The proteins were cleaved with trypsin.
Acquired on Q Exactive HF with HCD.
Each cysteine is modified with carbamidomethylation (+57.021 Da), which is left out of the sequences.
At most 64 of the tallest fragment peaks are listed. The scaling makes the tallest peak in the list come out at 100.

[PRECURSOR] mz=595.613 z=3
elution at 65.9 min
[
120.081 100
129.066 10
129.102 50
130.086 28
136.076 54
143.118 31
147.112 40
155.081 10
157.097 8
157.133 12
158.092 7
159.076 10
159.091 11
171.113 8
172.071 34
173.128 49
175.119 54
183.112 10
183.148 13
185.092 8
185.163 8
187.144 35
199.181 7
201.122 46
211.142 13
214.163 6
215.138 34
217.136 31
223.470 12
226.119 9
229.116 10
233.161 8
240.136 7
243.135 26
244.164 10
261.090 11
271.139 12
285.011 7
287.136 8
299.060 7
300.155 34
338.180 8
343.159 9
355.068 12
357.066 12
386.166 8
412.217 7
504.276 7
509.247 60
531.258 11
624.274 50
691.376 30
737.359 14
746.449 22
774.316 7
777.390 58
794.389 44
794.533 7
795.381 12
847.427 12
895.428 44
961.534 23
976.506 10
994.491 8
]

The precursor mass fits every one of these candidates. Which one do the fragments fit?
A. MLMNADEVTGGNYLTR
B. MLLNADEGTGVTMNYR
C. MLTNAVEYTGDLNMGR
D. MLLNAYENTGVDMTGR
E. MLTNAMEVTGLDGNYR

Answer E: MLTNAMEVTGLDGNYR. Compare the matched b and y ions: 1 for A, 2 for B, 2 for C, 1 for D and 8 for E.

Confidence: 0.99
Fragment ions:
175.119,y1
338.180,y2
509.247,y4
624.274,y5
737.359,y6
895.428,y8
994.491,y9
531.258,b5
158.092,y1-NH3
774.316,b7-NH3
217.136,a2
287.136,internal TNA
343.159,internal GLDG
136.076,Imm-Y